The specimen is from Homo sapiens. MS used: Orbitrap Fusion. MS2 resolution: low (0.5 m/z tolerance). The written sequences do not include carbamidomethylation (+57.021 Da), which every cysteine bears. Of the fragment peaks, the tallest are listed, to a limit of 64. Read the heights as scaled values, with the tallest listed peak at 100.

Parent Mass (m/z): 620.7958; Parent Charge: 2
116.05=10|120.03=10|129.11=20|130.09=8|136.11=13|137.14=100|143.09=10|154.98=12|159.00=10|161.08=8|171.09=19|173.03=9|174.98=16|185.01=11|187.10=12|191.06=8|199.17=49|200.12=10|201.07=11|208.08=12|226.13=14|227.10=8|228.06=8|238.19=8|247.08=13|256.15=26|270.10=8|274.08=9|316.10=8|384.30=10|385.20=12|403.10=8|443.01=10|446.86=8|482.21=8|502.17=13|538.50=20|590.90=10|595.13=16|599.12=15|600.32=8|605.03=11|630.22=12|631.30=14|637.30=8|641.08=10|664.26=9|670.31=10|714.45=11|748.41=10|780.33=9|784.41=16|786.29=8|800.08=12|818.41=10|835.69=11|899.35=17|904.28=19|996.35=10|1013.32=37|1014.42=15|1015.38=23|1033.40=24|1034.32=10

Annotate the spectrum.
* 154.98 = y1
* 256.15 = y2
* 502.17 = y4
* 631.30 = y5
* 316.10 = y5++
* 904.28 = y7
* 1033.40 = y8
* 208.08 = b2
* 137.14 = y1-H2O
* 1015.38 = y8-H2O
* 191.06 = b2-NH3
* 159.00 = immonium W
* 1034.32 = y8 isotope

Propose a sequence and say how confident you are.
AK[Label:13C(6)15N(2)]ESWEMDTK[Label:13C(6)15N(2)]
Match confidence: near certain
Lower-ranked matches: none in contention

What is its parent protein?
Peptidyl-prolyl cis-trans isomerase FKBP5 (FKBP5, Q13451), residues 253 to 262.

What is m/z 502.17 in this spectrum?
m/z 502.17 is assigned as y4, that is, the last 4 residues (MDTK), charge 1+.